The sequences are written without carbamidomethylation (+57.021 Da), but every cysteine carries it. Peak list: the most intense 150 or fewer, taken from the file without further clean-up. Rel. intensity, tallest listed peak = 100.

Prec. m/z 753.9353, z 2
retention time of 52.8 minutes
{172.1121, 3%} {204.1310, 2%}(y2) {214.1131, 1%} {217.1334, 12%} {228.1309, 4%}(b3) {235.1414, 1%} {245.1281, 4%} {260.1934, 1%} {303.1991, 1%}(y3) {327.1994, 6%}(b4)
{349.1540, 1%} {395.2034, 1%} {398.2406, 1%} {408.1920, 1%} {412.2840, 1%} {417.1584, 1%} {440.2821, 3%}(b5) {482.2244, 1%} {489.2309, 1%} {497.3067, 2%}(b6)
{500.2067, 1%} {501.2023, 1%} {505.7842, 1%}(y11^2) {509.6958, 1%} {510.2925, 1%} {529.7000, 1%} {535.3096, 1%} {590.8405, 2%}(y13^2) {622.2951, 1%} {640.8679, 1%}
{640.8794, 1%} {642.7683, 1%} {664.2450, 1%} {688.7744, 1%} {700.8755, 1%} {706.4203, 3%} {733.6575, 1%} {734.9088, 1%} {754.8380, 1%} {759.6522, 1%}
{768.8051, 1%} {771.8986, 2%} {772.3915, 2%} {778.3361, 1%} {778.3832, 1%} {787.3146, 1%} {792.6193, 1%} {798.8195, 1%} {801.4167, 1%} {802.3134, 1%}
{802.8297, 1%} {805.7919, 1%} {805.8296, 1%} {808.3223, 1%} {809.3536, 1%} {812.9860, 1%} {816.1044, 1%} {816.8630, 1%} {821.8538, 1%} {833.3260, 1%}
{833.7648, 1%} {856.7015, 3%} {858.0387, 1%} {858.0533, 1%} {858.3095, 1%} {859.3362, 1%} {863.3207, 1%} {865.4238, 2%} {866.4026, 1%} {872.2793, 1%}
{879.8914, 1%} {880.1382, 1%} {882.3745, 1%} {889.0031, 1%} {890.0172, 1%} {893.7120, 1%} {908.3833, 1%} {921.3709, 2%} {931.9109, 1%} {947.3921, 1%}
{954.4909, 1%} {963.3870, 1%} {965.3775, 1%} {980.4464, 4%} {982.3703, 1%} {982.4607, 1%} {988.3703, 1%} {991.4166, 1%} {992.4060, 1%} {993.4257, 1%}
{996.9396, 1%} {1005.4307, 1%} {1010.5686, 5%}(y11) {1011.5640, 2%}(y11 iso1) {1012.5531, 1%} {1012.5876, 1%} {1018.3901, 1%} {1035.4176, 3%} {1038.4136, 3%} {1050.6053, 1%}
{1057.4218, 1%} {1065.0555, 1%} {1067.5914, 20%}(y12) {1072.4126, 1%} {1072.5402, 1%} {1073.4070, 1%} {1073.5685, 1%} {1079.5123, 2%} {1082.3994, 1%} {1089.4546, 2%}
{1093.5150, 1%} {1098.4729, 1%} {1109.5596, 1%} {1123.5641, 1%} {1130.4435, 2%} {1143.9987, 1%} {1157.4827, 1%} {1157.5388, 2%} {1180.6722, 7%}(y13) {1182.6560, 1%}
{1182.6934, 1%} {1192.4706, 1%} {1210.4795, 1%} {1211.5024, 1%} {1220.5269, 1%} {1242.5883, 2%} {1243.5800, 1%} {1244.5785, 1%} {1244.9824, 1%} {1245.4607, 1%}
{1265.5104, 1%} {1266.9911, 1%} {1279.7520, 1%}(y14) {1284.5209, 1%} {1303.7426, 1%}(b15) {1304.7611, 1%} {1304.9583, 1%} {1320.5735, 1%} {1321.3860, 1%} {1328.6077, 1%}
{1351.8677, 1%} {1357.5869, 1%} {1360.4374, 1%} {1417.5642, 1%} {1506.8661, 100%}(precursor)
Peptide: GAVVIGPNGPGITAVGK
Conf.: highly likely, 90%
Alternatives: none found
PTMs: none; Chemical formula: C67H115N19O20; Error: -0.4 ppm; Source protein: Succinate--CoA ligase [ADP-forming] subunit alpha (sucD, A0A1N5VFX6); Position in protein: 116-132; Species: Cuniculiplasma divulgatum; Neutral mass: 1505.856 Da; Residues whose order the peaks leave open: G1-V3, P7-A14, G16-K17

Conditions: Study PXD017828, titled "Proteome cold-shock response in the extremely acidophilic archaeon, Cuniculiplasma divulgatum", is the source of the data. The origin of the sample is Cuniculiplasma divulgatum. Experimental condition: strain: S5 (JCM 30642T); material: cells; medium: modified DSMZ medium 88. The proteins had been digested by trypsin.